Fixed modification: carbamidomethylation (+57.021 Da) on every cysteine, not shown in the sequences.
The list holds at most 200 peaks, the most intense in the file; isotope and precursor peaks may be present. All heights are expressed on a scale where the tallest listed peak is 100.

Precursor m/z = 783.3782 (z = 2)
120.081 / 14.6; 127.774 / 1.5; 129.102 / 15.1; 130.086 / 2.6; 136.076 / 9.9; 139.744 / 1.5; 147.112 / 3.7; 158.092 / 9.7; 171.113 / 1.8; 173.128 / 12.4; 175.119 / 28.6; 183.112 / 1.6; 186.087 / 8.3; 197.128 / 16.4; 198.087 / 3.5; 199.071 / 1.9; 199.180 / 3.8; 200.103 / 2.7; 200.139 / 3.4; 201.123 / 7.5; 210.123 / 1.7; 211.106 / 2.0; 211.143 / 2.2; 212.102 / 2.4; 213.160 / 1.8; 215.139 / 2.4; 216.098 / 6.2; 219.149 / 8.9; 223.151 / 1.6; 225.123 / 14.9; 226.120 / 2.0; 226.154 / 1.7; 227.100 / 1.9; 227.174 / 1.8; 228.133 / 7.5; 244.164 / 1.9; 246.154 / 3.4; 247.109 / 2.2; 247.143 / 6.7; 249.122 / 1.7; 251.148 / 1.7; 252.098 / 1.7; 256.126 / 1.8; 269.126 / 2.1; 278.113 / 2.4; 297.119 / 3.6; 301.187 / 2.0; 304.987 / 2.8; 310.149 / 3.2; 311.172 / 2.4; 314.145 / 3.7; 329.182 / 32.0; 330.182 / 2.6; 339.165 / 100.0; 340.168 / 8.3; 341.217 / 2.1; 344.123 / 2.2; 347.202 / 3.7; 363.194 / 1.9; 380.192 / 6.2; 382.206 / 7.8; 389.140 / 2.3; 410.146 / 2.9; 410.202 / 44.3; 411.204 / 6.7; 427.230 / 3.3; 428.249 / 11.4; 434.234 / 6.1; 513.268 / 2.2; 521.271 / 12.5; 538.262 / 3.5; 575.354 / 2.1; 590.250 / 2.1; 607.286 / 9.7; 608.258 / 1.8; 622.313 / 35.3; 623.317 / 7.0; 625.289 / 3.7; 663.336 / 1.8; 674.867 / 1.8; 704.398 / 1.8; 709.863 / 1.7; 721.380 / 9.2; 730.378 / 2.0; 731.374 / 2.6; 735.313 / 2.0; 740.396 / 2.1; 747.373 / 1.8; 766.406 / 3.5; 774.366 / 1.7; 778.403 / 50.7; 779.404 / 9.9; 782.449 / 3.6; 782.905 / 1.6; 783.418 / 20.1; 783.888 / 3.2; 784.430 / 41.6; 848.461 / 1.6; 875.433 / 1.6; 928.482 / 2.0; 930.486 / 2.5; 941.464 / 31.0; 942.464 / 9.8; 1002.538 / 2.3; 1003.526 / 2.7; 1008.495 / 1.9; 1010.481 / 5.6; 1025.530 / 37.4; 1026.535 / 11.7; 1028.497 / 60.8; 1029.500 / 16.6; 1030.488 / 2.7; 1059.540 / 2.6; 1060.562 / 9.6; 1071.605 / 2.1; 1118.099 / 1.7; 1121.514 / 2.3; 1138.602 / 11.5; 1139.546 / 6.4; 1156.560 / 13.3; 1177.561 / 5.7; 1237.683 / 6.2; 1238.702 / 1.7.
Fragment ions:
mz,ion
175.119,y(1) +R
246.154,y(2) +A
347.202,y(3) +T
434.234,y(4) +S
521.271,y(5) +S
622.313,y(6) +T
721.380,y(7) +V
778.403,y(8) +G
941.464,y(9) +Y
1028.497,y(10) +S
1156.560,y(11) +Q
225.123,b(2) +(pyro)-QL
339.165,b(3) +N
410.202,b(4) +A
538.262,b(5) +Q
625.289,b(6) +S
158.092,y(1)-NH3
1010.481,y(10)-H2O
607.286,b(6)-H2O
608.258,b(6)-NH3
197.128,a(2)
311.172,a(3)
382.206,a(4)
774.366,precursor-H2O++
186.087,internal-NA
198.087,internal-QS-H2O
200.103,internal-AQ
200.139,internal-LN-CO
216.098,internal-QS
228.133,internal-LN
314.145,internal-NAQ
427.230,internal-LNAQ
136.076,imm. Y
340.168,b(3) M+1
411.204,b(4) M+1
623.317,y(6) M+1
779.404,y(8) M+1
942.464,y(9) M+1
1029.500,y(10) M+1
Putative IDs:
#1 (pyro)-QLNAQSYGVTSSTAR, 0.99
PTMs: cyclisation to pyroglutamate on the N-terminus; Chemical formula: C65H104N20O25; Monoisotopic mass: 1564.7481 Da; Matched intensity: 59%; Protein: Nuclear pore complex protein Nup153 (Nup153, E9Q3G8); Protein's organism: Mus musculus; Precursor neutral mass: 1564.742 Da; Residues whose order the peaks leave open: Q1-L2
Further peaks fit a co-eluting peptide: SIQVLPSHELVSTR/2 at m/z 783.43, with b(2) 201.123, b(3) 329.182, y(3) 363.194, b(4) 428.249, y(5) 575.354, y(8) 928.482, y(9) 1025.530, y(11) 1237.683

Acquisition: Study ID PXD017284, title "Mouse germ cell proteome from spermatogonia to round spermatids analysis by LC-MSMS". The sample was sourced from Mus musculus. The protease here was trypsin. Fragmentation by HCD; spectra measured on Q Exactive HF.